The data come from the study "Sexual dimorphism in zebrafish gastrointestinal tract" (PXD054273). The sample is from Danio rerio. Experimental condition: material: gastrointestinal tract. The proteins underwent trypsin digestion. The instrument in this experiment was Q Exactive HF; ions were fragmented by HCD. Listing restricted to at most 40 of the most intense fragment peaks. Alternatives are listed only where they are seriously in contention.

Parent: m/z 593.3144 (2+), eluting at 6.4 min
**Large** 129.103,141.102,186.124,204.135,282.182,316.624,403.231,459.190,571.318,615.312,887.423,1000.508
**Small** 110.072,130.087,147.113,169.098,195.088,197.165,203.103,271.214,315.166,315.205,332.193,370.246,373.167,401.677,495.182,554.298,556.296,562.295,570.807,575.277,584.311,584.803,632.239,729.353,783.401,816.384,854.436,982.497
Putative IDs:
1. (cam)-KLASNPDAQGK (0.55)
2. K(cam)LASNPDAQGK (0.35)
The peaks do not settle the modification site.
Source protein: Serine (Or cysteine) proteinase inhibitor, clade A (Alpha-1 antiproteinase, antitrypsin), member 1, like precursor (serpina1l, A0A8N7V0N1)
Species: Danio rerio
Precursor neutral mass: 1184.614 Da
Ions assigned for the leading candidate: 147.113 (y1), 204.135 (y2), 332.193 (y3), 403.231 (y4), 615.312 (y6), 729.353 (y7), 816.384 (y8), 887.423 (y9), 1000.508 (y10), 186.124 (b1), 370.246 (b3), 571.318 (b5), 783.401 (b7), 854.436 (b8), 982.497 (b9), 129.103 (y1-H2O), 130.087 (y1-NH3), 315.166 (y3-NH3), 282.182 (b2-NH3), 554.298 (b5-NH3), 271.214 (a2), 584.311 (p-H2O^2), 584.803 (p-NH3^2)